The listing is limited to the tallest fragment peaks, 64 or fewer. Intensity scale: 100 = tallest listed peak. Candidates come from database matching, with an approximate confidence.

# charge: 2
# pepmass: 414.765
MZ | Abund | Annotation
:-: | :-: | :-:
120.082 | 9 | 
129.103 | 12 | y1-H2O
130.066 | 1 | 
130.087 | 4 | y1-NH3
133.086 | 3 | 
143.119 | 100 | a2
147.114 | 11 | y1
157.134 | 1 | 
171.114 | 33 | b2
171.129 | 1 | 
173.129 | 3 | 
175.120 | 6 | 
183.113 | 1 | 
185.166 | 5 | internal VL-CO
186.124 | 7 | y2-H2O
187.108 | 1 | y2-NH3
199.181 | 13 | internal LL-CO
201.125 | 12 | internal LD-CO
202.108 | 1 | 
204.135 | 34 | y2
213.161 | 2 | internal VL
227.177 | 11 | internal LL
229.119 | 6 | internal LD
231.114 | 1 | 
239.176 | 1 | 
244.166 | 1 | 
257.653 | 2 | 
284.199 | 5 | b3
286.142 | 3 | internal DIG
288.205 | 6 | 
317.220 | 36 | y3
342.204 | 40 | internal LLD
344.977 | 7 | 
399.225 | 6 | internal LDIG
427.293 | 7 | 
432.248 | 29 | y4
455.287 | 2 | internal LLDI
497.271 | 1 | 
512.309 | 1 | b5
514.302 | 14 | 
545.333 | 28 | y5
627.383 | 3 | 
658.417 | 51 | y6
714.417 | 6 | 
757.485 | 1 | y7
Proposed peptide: AVLLDIGK (confidence 0.99)
Modifications: none
Theoretical neutral mass: 827.5117 Da
Intensity explained: 86%
Bonds covered: 7 of 7
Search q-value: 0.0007

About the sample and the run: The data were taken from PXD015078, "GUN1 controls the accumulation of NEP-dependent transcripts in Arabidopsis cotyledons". Sample: Arabidopsis thaliana. Experimental condition: strain: Col-0; genotype: wild type; material: seedlings (cotyledons); treatment: lincomycin; time: 6 days after sowing; extract: soluble protein fraction. The proteins were cleaved with trypsin. The measurements were made on Q Exactive.